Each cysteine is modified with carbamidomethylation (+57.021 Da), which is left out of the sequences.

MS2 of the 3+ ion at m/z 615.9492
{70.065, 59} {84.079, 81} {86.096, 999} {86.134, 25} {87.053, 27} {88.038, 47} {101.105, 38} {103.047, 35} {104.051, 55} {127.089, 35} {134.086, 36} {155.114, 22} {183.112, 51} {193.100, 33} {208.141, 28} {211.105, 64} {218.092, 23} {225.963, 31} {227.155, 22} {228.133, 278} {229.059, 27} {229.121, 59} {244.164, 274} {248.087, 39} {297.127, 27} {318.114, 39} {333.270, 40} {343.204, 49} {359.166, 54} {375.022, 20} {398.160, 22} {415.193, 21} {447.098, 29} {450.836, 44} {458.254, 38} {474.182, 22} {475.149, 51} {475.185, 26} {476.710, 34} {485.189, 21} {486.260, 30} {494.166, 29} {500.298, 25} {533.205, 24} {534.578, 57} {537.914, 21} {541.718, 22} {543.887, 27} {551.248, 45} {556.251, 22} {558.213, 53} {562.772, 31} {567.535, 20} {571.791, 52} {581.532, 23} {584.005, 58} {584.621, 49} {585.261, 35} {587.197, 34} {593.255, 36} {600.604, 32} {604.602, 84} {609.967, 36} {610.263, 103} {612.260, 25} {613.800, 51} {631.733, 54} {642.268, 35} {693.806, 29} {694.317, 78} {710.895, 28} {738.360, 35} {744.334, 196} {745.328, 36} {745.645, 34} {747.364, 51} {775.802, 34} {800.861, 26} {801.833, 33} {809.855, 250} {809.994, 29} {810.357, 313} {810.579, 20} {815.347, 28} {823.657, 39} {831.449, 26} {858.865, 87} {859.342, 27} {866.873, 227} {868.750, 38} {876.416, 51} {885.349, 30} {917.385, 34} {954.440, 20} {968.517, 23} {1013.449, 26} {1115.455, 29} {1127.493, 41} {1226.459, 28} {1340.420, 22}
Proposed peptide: INMTCVNHESGMVEPK
Match confidence: 99%
Close rivals: none
Calculated mass: 1844.8219 Da | Matched intensity: 54% | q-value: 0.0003 | Protein match: Ubiquitin-conjugating enzyme E2 variant 1C (L484_018853, W9S0B5) | Neutral mass: 1844.826 Da | Order taken from the database: N7-H8, S10-E14, P15-K16
Identified fragments: 70.07 imm(P) | 84.08 imm(K-17) | 86.10 imm(L/I) | 104.05 imm(M) | 211.11 b(2)-17 | 228.13 b(2) | 244.16 y(2) | 476.71 b(8)-18^2 | 541.72 b(9)-17^2 | 610.26 precursor-17^3 | 613.80 y(11)^2 | 693.81 y(12)^2 | 744.33 y(13)^2 | 747.36 y(7) | 800.86 y(14)-18^2 | 801.83 b(14)^2 | 809.86 y(14)^2 | 810.36 y(14)^2 iso1 | 815.35 b(7)-18 | 866.87 y(15)^2 | 876.42 y(8) | 1127.49 y(10)

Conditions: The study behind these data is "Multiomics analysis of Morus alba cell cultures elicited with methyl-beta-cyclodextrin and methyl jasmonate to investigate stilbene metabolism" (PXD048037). Source organism: Morus alba. The sample: material: suspension culture cells; extract: total protein, phenol extraction, tryptic digest. The digest was prepared with trypsin. Acquisition: CID on 6550 iFunnel Q-TOF LC/MS.